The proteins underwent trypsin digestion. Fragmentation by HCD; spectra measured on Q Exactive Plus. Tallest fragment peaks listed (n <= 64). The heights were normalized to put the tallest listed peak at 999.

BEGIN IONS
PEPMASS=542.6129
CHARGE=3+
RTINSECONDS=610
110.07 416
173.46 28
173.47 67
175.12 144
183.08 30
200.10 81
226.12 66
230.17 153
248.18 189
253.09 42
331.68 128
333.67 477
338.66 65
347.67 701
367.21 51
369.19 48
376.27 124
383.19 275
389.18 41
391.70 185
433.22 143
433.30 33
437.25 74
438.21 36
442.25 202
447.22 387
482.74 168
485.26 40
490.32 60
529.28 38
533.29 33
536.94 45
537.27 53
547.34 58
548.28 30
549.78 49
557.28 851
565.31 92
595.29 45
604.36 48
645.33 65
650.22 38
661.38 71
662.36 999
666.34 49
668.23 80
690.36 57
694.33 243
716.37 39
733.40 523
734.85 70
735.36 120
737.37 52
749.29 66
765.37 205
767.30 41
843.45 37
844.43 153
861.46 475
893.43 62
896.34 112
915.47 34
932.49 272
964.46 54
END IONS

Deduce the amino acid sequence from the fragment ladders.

Precursor m/z = 542.6129, charge = 3+, neutral mass = 1624.817 Da.

y series, C-terminal residue first, counted from water plus a proton (19.018):
y1 175.12: +156.10 = R
y3 437.25: +262.13 = a gap (could be V + Y, in either order)
y4 565.31: +128.06 = Q
y5 662.36: +97.05 = P
y6 733.40: +71.04 = A
y7 861.46: +128.06 = Q
y8 932.49: +71.03 = A
Last y ion to whole peptide (MH+): 693.33 = a gap that this step does not resolve

Starting from a proton (1.007), the b series reads from the N-terminus:
b2 442.25: +441.24 = a gap (could be D + P, after taking off the terminal +229.16, in either order)
b3 557.28: +115.03 = D
b4 694.33: +137.05 = H
b5 765.37: +71.04 = A
b6 893.43: +128.06 = Q
b7 964.46: +71.03 = A

Sequence with mass gaps: [gap 441.24]DHAQAPQ[gap 262.13]R.

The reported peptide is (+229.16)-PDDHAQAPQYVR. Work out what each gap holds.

The gap of 441.24 is (+229.16)-PD, calculated 441.243.
The gap of 262.13 is YV, calculated 262.132.
Peptide mass: 1624.816 Da (calculated).

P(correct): 99%
Ion assignments: y(1) = 175.12, y(3) = 437.25, y(4) = 565.31, y(5) = 662.36, y(5) 2+ = 331.68, y(6) = 733.40, y(7) = 861.46, y(8) = 932.49, b(2) = 442.25, b(3) = 557.28, b(4) = 694.33, b(4) 2+ = 347.67, b(5) = 765.37, b(5) 2+ = 383.19, b(6) = 893.43, b(6) 2+ = 447.22, b(7) = 964.46, b(7) 2+ = 482.74, b(9) 2+ = 595.29, y(4)-NH3 = 548.28, y(5)-NH3 = 645.33, y(6)-NH3 = 716.37, y(7)-NH3 = 844.43, y(8)-NH3 = 915.47, b(4)-H2O 2+ = 338.66, b(6)-H2O 2+ = 438.21, a(3) = 529.28, a(4) = 666.34, parent-NH3 3+ = 536.94, internal-AQ = 200.10, internal-PQ = 226.12, internal-DH = 253.09, internal-PQY = 389.18, imm. H = 110.07, tag ion = 230.17, parent-NH3 3+ isotope = 537.27